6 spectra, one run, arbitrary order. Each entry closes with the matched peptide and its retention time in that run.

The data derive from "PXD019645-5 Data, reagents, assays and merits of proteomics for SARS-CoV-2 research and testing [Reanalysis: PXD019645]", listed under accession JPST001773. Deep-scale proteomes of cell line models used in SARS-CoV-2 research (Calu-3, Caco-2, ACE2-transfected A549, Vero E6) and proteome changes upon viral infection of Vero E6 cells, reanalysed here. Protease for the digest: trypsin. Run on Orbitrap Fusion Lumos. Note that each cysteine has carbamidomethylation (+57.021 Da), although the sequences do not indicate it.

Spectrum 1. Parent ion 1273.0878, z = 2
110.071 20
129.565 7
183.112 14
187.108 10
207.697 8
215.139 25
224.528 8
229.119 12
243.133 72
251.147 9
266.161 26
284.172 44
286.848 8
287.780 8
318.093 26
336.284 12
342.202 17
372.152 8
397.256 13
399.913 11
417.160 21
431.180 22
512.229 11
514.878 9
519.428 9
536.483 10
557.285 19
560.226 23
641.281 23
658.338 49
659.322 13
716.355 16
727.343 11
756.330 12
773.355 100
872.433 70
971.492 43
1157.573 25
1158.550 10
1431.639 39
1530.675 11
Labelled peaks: {"110.071": "immonium H", "187.108": "int. VS", "215.139": "a2", "229.119": "int. EV", "243.133": "b2", "266.161": "y2-H2O", "284.172": "y2", "318.093": "int. SDD", "342.202": "b3", "397.256": "y3", "417.160": "int. VSDD", "512.229": "int. TCLH", "557.285": "y4", "560.226": "int. VCNW", "641.281": "b6-H2O", "658.338": "y5", "756.330": "y6-NH3", "773.355": "y6", "872.433": "y7", "971.492": "y8", "1157.573": "y9", "1431.639": "y11"}
Likeliest peptide: LEVSDDLENVCNWVVDTCLHK
ID confidence: confident, 99%
Eluted at 15.0 min

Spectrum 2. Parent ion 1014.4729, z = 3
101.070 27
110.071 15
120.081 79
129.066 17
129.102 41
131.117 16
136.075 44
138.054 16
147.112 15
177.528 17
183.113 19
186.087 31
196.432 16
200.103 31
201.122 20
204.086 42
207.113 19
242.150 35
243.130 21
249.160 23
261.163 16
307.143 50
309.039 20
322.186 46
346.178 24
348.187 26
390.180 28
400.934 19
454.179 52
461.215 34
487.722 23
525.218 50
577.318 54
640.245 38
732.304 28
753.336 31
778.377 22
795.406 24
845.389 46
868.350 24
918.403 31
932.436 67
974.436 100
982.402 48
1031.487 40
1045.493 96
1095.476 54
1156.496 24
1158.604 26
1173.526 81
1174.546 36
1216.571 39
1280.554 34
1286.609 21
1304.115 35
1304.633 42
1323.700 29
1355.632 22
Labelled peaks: {"101.070": "immonium Q", "120.081": "immonium F", "129.102": "y1-H2O", "147.112": "y1", "183.113": "int. IS-H2O", "186.087": "int. QG", "200.103": "int. AQ", "201.122": "int. IS", "242.150": "int. QI", "307.143": "y2", "390.180": "y3-CH4SO", "454.179": "y3", "461.215": "y4-CH4SO", "487.722": "b8++", "525.218": "y4", "640.245": "y5", "732.304": "b6", "753.336": "y6", "845.389": "b7", "868.350": "y7", "918.403": "y8-CH4SO", "974.436": "b8", "982.402": "y8", "1031.487": "y9-CH4SO", "1095.476": "y9", "1156.496": "b10-NH3", "1173.526": "b10", "1280.554": "y11", "1286.609": "b11", "1355.632": "b12-H2O"}
Likeliest peptide: KESEEELEAQISFLQGQLNDLDAM(+15.99)CK
ID confidence: confident, 99%
Eluted at 15.2 min

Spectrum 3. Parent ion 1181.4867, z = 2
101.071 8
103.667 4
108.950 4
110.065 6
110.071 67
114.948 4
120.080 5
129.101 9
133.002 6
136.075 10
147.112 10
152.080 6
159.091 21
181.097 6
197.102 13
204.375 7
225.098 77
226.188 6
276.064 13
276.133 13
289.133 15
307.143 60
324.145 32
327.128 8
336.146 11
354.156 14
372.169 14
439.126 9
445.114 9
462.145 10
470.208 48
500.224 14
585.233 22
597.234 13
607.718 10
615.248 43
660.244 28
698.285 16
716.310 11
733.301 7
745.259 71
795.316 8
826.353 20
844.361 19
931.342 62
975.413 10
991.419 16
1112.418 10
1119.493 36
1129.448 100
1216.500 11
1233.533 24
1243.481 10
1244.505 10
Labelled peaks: {"101.071": "immonium Q", "110.071": "immonium H", "120.080": "immonium F", "129.101": "y1-H2O", "136.075": "immonium Y", "147.112": "y1", "159.091": "immonium W", "197.102": "a2", "225.098": "b2", "276.064": "int. CD", "276.133": "int. FQ", "289.133": "y2-H2O", "307.143": "y2", "354.156": "b3-H2O", "372.169": "b3", "439.126": "int. CDY", "462.145": "int. WCD", "470.208": "y3", "500.224": "b4", "585.233": "y4", "597.234": "b5-H2O", "615.248": "b5", "660.244": "int. PTWCD", "698.285": "b6-H2O", "716.310": "b6", "745.259": "y5", "826.353": "b7-H2O", "844.361": "b7", "931.342": "y6", "991.419": "b8", "1112.418": "y8-NH3", "1119.493": "b9", "1129.448": "y8", "1216.500": "b10-NH3", "1233.533": "b10", "1243.481": "y9"}
Likeliest peptide: HSFQDTQFQNPTWCDYCK
ID confidence: confident, 99%
Eluted at 9.6 min

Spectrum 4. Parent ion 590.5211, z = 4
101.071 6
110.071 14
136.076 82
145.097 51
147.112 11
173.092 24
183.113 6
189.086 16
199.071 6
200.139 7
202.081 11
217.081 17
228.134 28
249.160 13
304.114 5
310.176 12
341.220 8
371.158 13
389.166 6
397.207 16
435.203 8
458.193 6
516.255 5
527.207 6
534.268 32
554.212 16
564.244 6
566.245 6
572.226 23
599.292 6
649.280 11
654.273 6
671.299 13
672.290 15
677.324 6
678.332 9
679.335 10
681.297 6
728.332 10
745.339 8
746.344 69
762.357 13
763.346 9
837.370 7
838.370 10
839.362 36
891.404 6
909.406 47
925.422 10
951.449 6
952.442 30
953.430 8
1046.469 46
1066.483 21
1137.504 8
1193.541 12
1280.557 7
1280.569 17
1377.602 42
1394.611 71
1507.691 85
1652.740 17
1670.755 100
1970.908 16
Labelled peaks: {"110.071": "immonium H", "136.076": "immonium Y", "145.097": "a2", "147.112": "y1", "173.092": "b2", "189.086": "int. SE-CO", "199.071": "int. SE-H2O", "202.081": "int. SN", "217.081": "int. SE", "304.114": "int. SES", "310.176": "y2", "371.158": "b4-H2O", "389.166": "b4", "397.207": "y3", "458.193": "b5-H2O", "516.255": "y4-H2O", "534.268": "y4", "572.226": "b6-H2O", "671.299": "b7-H2O", "672.290": "b7-NH3", "728.332": "y6-H2O", "745.339": "y12-H2O++", "746.344": "y6", "891.404": "y7-H2O", "909.406": "y7", "1046.469": "y8", "1193.541": "y9", "1280.569": "y10", "1394.611": "y11", "1507.691": "y12", "1652.740": "y13-H2O", "1670.755": "y13", "1970.908": "y16"}
Likeliest peptide: TASESNVYLNSFHYPDHSYK
ID confidence: confident, 99%
Likely co-fragmented peptide: INLCLECQK (2+), giving b2 228.134, b3 341.220, y3 435.203, y4 564.244, y5 677.324
Eluted at 8.4 min

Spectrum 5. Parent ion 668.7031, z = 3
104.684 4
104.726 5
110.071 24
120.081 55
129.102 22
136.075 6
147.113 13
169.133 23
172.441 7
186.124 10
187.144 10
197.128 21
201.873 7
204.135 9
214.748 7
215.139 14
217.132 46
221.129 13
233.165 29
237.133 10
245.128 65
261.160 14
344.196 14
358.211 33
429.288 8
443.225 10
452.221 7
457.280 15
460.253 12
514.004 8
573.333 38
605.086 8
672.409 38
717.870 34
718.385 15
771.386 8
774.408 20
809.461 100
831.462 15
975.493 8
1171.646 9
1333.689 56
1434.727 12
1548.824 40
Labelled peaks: {"110.071": "immonium H", "120.081": "immonium F", "129.102": "y1-H2O", "136.075": "immonium Y", "147.113": "y1", "169.133": "a2", "186.124": "y2-H2O", "187.144": "int. LT-CO", "197.128": "b2", "204.135": "y2", "215.139": "int. LT", "217.132": "int. PF-CO", "233.165": "int. FI-CO", "237.133": "int. VH", "245.128": "int. PF", "261.160": "int. FI", "344.196": "b3", "358.211": "int. PFI", "429.288": "a4", "443.225": "y4-NH3", "457.280": "b4", "460.253": "y4", "573.333": "y5", "672.409": "y6", "717.870": "y12++", "774.408": "y13++", "809.461": "y7", "1333.689": "y11", "1434.727": "y12"}
Likeliest peptide: VPFILTYDFVHVIQQGK
ID confidence: confident, 99%
Eluted at 15.7 min

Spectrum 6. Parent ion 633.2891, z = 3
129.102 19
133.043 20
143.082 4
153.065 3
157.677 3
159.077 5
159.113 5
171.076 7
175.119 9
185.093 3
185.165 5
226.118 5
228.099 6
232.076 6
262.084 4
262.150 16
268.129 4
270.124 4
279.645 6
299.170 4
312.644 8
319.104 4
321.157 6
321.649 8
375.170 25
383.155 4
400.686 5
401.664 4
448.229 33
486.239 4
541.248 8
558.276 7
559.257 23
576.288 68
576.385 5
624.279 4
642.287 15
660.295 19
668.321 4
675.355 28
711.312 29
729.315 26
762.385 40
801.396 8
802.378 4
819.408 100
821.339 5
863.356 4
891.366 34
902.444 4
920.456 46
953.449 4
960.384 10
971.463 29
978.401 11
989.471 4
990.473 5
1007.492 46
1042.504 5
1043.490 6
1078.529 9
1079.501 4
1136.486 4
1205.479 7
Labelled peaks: {"133.043": "immonium C(cam)", "159.077": "int. AS", "175.119": "y1", "185.093": "int. PS", "228.099": "b4-NH3++", "232.076": "int. CA", "262.084": "int. TC", "262.150": "y2", "279.645": "y4-H2O++", "319.104": "int. CAS", "321.649": "b6-H2O++", "375.170": "b3", "401.664": "b7-H2O++", "448.229": "y3", "541.248": "b5-H2O", "558.276": "y4-H2O", "559.257": "b5", "576.288": "y4", "642.287": "b6-H2O", "660.295": "b6", "675.355": "y5", "762.385": "y6", "801.396": "y7-H2O", "802.378": "y7-NH3", "819.408": "y7", "891.366": "b8", "902.444": "y8-H2O", "920.456": "y8", "960.384": "b9-H2O", "978.401": "b9", "989.471": "y9-H2O", "990.473": "y9-NH3", "1007.492": "y9", "1078.529": "y10", "1205.479": "b12-H2O"}
Likeliest peptide: KMDPSTCASTGSVQWSR
ID confidence: confident, 99%
Eluted at 6.6 min